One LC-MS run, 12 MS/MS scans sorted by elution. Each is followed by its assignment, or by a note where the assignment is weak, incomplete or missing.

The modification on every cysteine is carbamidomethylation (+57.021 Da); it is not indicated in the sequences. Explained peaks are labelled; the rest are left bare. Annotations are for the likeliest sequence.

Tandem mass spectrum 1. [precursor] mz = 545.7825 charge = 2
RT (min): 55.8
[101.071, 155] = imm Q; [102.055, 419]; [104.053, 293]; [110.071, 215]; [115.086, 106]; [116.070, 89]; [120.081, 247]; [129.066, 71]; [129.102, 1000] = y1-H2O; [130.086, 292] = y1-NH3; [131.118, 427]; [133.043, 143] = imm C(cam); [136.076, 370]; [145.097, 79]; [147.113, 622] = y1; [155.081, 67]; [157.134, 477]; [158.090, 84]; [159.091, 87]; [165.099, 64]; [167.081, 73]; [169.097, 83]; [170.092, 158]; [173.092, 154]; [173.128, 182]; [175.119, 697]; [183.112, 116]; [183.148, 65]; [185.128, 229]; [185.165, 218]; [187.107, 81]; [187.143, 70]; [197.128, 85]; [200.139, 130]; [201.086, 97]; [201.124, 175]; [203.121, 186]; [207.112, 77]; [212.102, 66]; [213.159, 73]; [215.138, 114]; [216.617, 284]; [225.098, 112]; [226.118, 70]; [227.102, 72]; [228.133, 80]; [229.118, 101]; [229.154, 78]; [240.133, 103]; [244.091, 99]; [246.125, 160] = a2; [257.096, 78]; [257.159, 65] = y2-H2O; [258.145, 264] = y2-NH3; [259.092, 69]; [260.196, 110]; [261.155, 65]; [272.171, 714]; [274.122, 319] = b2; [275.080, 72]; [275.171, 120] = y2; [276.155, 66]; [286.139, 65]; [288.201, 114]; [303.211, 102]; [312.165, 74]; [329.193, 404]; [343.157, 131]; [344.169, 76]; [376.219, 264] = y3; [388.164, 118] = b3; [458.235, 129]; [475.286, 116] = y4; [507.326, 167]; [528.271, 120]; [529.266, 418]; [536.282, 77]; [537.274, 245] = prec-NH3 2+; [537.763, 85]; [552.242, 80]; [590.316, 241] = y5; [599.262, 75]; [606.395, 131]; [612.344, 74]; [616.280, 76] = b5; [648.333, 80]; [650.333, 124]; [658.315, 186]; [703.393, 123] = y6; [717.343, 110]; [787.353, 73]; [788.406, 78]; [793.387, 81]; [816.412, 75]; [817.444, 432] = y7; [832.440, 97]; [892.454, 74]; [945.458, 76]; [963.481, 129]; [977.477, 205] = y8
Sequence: LCNIDVTQK, probability 99%
Molecular formula: C45H79N13O16S | Mass error: +1.5 ppm | Cleavages seen: 8 of 8 | Observed mass: 1089.550 Da

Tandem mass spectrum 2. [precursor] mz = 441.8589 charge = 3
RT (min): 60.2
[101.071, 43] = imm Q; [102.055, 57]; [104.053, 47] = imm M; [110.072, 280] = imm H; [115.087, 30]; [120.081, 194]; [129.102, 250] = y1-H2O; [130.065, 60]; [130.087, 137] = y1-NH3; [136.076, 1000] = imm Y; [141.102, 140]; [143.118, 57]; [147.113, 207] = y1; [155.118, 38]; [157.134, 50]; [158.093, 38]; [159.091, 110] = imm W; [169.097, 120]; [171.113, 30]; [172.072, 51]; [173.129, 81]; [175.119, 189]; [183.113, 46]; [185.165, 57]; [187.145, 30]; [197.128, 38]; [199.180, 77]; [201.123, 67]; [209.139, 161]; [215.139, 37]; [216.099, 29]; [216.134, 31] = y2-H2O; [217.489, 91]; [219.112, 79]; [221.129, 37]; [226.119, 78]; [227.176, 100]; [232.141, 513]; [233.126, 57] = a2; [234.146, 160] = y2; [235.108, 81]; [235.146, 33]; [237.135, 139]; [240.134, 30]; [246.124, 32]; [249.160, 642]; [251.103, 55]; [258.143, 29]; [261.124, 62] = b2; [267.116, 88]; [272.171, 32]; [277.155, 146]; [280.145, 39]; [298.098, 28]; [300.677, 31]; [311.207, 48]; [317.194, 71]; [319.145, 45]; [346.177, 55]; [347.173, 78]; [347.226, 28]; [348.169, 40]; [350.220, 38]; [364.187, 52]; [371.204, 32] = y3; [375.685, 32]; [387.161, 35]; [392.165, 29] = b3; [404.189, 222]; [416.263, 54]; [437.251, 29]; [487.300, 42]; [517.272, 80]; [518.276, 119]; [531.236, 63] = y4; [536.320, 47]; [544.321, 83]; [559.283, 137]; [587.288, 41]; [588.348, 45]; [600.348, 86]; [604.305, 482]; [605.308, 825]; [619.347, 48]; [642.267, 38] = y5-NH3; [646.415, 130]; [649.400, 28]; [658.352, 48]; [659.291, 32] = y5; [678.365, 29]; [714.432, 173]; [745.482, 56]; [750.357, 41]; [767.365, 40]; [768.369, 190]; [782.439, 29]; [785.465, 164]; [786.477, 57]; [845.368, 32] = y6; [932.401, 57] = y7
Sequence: PYMSWQCHSK, probability 98%
Molecular formula: C58H82N16O16S2 | Mass error: +0.9 ppm | Cleavages seen: 8 of 9 | Observed mass: 1322.555 Da

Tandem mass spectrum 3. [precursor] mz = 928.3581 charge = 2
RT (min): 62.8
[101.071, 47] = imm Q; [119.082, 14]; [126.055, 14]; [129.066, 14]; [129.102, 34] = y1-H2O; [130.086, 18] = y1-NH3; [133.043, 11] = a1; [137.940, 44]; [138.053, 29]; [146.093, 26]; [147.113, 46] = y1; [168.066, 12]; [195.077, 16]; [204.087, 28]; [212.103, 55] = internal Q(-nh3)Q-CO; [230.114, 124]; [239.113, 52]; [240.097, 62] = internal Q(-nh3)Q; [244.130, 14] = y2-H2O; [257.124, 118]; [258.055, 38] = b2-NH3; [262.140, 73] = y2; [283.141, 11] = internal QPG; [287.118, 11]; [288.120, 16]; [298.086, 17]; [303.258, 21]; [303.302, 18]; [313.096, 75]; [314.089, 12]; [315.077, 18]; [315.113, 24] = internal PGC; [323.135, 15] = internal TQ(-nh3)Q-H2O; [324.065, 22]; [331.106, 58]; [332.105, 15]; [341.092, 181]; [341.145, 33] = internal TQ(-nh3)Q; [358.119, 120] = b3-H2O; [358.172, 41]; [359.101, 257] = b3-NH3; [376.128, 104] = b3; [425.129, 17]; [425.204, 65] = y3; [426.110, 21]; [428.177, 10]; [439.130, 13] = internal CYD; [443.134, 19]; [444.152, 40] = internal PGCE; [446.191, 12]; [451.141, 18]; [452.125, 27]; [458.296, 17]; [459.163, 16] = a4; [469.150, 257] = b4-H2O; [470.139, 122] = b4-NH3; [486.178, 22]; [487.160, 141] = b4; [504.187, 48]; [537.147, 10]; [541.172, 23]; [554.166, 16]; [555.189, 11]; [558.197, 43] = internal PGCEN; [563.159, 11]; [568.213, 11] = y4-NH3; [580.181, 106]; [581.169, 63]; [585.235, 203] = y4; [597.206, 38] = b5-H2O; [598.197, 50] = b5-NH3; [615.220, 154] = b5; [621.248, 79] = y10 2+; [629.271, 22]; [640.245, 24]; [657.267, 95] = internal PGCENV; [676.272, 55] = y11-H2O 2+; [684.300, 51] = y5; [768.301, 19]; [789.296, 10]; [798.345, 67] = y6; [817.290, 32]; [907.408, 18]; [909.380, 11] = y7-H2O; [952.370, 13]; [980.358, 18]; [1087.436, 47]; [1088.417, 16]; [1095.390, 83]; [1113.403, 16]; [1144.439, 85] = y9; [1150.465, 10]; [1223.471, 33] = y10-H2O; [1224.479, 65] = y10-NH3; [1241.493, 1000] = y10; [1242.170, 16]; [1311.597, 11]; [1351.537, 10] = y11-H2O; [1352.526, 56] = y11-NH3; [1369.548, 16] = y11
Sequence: CNTQ(-nh3)QPGCENVCYDK, probability 50%; or CN(-nh3)TQQPGCENVCYDK, probability 25%
Observed mass: 1854.702 Da

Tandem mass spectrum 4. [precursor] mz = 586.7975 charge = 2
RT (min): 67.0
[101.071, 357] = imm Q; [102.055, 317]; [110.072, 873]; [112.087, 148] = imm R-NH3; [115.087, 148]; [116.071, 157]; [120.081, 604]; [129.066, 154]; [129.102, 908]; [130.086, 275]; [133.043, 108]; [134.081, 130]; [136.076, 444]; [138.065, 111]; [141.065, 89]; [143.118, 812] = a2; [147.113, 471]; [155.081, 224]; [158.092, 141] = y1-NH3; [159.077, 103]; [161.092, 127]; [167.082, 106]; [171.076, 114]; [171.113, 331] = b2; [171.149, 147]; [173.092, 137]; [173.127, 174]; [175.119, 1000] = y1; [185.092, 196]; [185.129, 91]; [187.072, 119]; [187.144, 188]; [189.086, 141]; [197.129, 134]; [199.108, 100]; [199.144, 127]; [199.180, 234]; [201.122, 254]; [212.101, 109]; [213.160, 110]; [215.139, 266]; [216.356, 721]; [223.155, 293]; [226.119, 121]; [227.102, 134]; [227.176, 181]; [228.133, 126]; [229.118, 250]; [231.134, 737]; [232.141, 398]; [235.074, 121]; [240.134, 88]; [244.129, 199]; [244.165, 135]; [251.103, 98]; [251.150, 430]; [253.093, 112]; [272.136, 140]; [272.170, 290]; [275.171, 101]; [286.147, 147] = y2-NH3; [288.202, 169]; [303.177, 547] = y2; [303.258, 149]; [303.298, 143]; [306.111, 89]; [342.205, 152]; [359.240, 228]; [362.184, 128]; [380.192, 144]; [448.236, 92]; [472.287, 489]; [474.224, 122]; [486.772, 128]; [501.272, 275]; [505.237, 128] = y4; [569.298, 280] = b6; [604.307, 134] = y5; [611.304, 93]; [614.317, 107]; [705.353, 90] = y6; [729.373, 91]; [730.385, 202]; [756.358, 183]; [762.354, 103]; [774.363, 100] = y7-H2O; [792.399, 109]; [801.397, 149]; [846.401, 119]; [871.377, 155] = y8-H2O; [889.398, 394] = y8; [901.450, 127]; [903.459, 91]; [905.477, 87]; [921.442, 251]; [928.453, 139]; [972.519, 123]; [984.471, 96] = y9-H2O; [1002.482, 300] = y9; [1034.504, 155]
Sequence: GIID(-h2o)STVSDQR, probability 50%; or GIIDS(-h2o)TVSDQR, probability 35%
Observed mass: 1171.580 Da

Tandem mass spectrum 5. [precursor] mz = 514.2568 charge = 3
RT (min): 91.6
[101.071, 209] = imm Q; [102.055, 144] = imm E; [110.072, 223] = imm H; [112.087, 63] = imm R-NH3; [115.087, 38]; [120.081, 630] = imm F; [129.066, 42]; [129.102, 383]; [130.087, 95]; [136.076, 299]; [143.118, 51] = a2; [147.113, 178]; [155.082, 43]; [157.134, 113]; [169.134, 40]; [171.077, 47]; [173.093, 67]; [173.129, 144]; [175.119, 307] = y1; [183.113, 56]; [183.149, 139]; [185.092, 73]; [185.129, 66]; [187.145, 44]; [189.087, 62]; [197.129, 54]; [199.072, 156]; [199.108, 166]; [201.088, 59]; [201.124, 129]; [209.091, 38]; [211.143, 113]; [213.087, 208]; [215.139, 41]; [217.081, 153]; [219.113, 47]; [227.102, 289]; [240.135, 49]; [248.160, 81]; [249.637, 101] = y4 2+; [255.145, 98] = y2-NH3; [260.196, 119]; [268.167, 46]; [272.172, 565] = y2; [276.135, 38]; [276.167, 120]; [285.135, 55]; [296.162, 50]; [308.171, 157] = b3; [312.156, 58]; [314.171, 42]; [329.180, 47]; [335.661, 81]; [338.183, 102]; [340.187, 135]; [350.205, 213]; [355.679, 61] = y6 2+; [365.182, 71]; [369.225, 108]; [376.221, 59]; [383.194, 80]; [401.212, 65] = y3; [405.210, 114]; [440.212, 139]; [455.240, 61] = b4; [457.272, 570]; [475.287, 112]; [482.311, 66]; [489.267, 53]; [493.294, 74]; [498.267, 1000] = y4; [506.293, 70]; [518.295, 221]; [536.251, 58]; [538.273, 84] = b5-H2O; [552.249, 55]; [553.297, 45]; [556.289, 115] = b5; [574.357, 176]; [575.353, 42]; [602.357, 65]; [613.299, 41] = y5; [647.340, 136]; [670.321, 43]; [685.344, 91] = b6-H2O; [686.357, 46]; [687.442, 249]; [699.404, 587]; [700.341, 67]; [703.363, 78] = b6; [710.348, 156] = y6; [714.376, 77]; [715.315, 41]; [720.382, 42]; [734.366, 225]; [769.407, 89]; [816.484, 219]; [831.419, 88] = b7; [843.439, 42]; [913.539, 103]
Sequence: VAHFTFQPDPEPR, probability 99%
Molecular formula: C71H101N19O20 | Mass error: +1.0 ppm | Cleavages seen: 10 of 12 | Observed mass: 1539.749 Da

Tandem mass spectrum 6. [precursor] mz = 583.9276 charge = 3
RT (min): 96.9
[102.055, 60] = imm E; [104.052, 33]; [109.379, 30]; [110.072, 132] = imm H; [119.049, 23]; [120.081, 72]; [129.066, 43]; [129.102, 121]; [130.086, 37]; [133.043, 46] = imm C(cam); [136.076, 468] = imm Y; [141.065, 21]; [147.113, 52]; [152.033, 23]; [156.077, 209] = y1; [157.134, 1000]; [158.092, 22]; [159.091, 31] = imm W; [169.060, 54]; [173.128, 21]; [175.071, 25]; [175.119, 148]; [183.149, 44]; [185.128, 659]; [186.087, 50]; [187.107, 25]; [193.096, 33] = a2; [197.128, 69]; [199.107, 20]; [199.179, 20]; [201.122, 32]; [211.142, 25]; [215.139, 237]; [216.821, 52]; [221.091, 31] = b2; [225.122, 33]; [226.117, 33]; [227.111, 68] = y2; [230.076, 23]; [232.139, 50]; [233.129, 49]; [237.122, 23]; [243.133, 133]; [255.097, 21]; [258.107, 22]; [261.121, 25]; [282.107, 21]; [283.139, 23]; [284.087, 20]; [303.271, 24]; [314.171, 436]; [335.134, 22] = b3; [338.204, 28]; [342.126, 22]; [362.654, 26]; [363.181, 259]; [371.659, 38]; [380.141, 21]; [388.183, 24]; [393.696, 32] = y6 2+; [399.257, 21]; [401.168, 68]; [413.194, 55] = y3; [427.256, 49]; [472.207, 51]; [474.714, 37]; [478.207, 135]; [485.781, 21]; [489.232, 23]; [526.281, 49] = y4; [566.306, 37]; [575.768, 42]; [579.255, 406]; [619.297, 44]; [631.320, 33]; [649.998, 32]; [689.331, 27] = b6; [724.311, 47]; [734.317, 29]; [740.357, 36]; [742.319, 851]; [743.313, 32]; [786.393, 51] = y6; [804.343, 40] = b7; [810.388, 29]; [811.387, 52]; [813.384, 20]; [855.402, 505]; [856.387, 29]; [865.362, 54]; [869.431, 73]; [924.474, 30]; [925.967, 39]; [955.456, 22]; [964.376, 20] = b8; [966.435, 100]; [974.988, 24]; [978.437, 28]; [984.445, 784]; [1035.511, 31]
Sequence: YGNKPEDCPYLWAH, probability 90%
Molecular formula: C80H108N20O23S | Mass error: -0.4 ppm | Cleavages seen: 9 of 13 | Observed mass: 1748.761 Da

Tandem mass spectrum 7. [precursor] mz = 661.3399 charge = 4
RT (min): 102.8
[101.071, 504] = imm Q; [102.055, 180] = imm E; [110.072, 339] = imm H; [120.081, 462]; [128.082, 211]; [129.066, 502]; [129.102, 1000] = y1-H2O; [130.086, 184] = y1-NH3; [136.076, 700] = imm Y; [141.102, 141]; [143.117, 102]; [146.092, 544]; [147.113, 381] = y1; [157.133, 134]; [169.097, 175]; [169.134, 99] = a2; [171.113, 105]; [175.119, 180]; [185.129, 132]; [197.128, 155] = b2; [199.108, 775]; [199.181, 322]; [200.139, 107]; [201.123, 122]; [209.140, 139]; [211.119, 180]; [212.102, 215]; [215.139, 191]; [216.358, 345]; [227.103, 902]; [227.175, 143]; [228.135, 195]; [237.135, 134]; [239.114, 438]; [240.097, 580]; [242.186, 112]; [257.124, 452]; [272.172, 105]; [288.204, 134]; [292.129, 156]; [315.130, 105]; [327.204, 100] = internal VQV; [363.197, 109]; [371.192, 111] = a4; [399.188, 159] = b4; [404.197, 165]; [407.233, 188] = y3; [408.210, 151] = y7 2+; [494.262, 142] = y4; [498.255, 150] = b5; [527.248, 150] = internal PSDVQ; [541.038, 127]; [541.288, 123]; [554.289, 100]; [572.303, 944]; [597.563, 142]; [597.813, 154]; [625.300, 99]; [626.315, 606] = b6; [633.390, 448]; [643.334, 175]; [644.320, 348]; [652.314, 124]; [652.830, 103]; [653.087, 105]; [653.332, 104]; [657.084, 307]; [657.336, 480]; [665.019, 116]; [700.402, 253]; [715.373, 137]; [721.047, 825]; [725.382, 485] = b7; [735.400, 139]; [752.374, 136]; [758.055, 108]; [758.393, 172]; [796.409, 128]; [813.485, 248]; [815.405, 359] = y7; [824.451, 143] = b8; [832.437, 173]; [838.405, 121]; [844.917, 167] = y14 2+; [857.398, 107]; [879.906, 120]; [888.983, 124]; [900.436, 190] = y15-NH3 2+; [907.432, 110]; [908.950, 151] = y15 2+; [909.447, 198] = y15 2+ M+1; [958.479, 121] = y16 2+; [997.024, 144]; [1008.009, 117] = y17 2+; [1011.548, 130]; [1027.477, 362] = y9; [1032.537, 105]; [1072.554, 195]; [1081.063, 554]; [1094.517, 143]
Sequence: VPSDVQVVQYQELKPDPSHSPYK picked at isotope +2, probability 99%
Molecular formula: C119H182N30O38 | Cleavages seen: 12 of 22 | Observed mass: 2641.330 Da (M+2 peak)

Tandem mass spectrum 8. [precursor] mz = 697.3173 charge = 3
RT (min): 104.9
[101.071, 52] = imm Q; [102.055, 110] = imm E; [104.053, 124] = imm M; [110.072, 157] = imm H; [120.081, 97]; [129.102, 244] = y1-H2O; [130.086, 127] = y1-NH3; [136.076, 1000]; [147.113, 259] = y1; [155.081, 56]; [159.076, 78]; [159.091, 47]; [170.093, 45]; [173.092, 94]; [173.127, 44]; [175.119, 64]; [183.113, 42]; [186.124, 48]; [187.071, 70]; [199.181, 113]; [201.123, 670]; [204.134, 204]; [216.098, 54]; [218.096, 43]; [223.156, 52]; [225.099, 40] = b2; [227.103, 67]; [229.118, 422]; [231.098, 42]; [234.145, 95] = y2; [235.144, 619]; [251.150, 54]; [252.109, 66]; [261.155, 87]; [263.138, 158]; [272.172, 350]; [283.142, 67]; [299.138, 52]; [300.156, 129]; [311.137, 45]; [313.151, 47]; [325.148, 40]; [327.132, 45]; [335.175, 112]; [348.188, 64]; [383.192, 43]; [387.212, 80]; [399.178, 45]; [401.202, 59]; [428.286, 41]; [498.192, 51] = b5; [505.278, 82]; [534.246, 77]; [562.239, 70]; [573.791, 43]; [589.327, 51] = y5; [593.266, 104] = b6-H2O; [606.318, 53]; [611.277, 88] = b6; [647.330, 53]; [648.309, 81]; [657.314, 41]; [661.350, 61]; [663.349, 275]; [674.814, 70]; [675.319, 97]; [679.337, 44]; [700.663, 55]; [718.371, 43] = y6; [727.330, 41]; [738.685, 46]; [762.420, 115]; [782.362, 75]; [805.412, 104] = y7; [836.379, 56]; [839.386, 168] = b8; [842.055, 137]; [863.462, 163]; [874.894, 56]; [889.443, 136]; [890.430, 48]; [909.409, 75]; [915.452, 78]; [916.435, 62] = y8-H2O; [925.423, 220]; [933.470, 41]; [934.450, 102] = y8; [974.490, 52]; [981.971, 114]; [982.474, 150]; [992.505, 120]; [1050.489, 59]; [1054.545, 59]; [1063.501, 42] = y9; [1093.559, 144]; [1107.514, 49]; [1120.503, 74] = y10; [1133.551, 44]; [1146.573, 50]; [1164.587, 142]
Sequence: SHN(deam)ASIIDMGEESENQLSK, probability 95%
Molecular formula: C84H136N24O36S | Mass error: +1.5 ppm | Cleavages seen: 12 of 18 | Observed mass: 2088.930 Da

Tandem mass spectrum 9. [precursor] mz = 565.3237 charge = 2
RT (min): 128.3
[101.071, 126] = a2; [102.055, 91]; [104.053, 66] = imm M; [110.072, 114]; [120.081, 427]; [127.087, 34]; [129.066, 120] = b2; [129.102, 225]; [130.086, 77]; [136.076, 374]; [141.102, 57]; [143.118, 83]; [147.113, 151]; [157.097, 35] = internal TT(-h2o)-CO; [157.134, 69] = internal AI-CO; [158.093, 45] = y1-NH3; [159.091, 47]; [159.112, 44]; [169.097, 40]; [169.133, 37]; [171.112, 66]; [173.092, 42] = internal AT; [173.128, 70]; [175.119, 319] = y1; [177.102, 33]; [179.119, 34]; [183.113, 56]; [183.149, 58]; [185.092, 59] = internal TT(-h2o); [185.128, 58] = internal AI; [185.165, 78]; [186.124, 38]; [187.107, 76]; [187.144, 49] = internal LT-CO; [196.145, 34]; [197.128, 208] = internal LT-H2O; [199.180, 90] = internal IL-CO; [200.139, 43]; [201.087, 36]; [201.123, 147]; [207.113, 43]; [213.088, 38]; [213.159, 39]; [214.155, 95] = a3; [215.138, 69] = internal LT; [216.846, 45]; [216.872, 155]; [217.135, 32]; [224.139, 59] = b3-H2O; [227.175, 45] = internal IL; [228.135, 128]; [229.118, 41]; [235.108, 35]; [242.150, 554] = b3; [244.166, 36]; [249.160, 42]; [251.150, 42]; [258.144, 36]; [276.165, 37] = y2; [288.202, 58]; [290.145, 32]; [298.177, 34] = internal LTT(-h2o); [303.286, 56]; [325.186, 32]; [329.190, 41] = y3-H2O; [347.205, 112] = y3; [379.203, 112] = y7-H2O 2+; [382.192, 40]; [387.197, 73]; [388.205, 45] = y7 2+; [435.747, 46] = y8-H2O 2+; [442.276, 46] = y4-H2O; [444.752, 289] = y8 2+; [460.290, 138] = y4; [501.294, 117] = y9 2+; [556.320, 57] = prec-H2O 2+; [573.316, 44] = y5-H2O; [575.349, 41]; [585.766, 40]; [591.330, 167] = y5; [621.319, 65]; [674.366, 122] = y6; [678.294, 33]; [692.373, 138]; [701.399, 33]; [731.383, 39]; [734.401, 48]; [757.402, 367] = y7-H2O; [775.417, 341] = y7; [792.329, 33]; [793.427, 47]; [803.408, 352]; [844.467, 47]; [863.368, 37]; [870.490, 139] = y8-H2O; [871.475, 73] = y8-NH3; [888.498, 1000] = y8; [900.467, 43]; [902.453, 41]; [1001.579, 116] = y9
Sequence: GAILTT(-h2o)MLATR, probability 45%; or GAILT(-h2o)TMLATR, probability 45%
Observed mass: 1128.633 Da

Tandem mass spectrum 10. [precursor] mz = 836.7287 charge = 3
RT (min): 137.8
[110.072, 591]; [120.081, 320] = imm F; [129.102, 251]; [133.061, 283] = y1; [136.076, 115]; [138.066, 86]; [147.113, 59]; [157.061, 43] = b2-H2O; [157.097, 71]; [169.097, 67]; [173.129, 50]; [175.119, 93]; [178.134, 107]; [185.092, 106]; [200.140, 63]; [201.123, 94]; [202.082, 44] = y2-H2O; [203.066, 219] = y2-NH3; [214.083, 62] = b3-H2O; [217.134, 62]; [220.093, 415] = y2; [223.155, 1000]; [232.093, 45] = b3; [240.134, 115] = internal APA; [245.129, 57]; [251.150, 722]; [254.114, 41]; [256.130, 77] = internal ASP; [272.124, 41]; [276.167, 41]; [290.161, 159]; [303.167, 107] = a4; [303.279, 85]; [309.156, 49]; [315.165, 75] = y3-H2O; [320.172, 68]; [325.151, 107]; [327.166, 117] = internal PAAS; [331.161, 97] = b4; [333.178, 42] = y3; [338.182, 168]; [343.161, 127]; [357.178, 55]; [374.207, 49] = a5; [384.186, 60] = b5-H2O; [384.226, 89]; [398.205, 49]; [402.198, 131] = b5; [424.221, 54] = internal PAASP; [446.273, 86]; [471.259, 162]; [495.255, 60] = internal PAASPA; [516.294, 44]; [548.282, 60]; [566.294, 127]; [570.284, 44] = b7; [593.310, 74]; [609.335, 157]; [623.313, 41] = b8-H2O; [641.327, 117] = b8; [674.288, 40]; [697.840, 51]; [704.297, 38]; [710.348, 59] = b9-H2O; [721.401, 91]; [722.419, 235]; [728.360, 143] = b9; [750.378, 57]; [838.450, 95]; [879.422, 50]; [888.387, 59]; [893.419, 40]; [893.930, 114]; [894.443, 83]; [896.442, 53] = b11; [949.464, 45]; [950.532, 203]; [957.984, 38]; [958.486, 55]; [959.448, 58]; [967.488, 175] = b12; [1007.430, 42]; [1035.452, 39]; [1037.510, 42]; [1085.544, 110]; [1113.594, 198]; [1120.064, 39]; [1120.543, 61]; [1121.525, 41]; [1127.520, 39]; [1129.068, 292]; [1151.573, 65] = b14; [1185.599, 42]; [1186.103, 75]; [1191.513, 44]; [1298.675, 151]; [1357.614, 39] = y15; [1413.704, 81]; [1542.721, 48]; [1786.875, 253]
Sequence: SSGVAPAASPAAPSPGSSGGGGFFSSLSN, probability 90%
Molecular formula: C107H162N30O40 | Mass error: +3.1 ppm | Cleavages seen: 12 of 28 | Observed mass: 2507.164 Da

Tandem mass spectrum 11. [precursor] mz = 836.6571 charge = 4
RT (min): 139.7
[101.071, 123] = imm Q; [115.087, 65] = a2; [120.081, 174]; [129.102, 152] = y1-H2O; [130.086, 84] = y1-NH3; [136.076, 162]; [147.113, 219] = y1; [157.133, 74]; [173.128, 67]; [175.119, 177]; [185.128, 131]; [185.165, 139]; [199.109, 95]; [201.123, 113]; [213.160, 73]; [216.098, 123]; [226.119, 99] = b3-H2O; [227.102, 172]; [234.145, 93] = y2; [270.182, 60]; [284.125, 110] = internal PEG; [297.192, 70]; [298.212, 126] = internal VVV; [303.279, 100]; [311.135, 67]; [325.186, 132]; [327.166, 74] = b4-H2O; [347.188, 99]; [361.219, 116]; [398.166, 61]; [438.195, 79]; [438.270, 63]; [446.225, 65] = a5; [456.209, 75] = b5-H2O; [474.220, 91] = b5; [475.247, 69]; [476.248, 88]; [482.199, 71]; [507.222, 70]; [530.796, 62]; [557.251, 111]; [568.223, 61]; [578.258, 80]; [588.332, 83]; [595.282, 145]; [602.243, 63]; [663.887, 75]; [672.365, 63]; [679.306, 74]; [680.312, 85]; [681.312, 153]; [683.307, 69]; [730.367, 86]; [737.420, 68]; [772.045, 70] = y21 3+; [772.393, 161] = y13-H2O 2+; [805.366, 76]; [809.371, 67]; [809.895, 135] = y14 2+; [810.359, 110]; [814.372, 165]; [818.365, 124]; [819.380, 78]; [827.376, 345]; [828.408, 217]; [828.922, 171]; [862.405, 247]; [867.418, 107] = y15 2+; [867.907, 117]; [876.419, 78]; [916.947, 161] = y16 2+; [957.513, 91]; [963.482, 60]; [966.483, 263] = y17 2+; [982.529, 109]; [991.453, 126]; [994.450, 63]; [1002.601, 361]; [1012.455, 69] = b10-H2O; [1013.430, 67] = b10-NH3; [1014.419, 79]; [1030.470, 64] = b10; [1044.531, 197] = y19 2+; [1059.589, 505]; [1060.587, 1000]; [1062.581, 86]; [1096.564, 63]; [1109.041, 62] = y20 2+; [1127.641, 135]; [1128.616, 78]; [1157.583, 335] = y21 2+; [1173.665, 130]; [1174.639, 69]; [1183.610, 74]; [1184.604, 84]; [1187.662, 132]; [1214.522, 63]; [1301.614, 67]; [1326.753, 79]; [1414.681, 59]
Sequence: AATTEPETTQPEGVVVN(deam)GREEEQTAEEILSK, probability 85%
Molecular formula: C139H227N37O58 | Mass error: +1.3 ppm | Cleavages seen: 10 of 30 | Observed mass: 3342.599 Da

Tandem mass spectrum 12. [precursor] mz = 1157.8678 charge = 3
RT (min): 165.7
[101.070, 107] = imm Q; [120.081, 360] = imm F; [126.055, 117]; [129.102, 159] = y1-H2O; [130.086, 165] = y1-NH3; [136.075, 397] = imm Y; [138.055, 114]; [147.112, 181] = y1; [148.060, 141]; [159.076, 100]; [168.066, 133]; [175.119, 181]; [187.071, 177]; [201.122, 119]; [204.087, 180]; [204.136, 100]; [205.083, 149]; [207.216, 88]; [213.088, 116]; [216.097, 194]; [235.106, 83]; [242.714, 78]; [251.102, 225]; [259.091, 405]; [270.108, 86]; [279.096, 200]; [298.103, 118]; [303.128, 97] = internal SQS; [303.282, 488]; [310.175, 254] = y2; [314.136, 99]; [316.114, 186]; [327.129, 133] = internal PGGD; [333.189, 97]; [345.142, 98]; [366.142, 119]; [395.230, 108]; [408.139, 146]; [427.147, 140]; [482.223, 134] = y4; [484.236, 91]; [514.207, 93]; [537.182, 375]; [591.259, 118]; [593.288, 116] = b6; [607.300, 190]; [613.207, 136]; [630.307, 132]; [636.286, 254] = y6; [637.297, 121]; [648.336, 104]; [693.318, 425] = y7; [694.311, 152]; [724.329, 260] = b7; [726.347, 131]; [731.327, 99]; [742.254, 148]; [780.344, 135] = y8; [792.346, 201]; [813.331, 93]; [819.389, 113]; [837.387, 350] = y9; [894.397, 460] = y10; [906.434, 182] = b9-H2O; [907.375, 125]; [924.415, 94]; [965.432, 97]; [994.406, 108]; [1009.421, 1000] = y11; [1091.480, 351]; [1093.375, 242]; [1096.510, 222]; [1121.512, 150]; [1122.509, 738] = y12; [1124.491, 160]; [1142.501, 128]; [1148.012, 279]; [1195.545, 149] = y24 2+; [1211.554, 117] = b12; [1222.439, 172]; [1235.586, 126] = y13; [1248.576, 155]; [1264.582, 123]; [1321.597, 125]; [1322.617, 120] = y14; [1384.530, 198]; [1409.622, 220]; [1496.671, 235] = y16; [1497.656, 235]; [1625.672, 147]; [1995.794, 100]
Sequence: LAYSSAMLSSAESSLDFSQSSSLLN(deam)GGSGPGGDYK, probability 99%
Molecular formula: C147H227N37O58S | Mass error: +4.2 ppm | Cleavages seen: 17 of 34 | Observed mass: 3470.582 Da

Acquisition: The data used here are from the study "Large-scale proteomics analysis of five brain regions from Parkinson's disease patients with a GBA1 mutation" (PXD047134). The sample was obtained from Homo sapiens. Conditions of this sample: material: brain tissue; clinical group: idiopathic Parkinson's disease. The proteins had been digested by trypsin. Fragmentation was carried out by HCD, with Q Exactive HF as the instrument.